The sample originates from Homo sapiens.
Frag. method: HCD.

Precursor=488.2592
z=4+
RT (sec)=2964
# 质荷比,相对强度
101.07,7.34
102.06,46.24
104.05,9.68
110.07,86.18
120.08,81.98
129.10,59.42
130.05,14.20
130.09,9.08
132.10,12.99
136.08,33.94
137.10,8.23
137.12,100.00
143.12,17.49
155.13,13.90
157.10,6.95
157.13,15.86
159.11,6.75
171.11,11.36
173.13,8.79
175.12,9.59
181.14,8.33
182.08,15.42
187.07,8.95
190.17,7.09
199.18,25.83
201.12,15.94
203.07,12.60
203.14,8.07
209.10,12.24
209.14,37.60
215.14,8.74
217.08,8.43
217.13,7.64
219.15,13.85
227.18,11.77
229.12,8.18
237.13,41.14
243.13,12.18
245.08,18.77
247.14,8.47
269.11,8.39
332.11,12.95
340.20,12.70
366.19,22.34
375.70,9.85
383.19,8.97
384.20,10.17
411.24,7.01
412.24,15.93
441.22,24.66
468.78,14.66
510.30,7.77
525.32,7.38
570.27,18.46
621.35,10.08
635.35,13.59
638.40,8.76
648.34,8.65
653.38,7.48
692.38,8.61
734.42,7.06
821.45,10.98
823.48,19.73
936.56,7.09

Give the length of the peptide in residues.
It has 18 residues.

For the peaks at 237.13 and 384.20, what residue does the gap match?
A gap of 147.07 fits phenylalanine (F), residue mass 147.07.

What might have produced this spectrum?
1) HVFGESDELIGQKVAHAL, probability 99%

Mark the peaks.
101.07 Imm-Q
102.06 Imm-E
110.07 Imm-H
120.08 Imm-F
132.10 y1
203.14 y2
209.14 a2
237.13 b2
332.11 ESD internal
340.20 y3
366.19 b3-H2O
384.20 b3
411.24 y4
412.24 y8++
441.22 b4
468.78 y9++
510.30 y5
525.32 y10++
570.27 b5
638.40 y6
823.48 y8
936.56 y9

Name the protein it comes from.
Triosephosphate isomerase (TPI1, P60174), residues 101 to 118.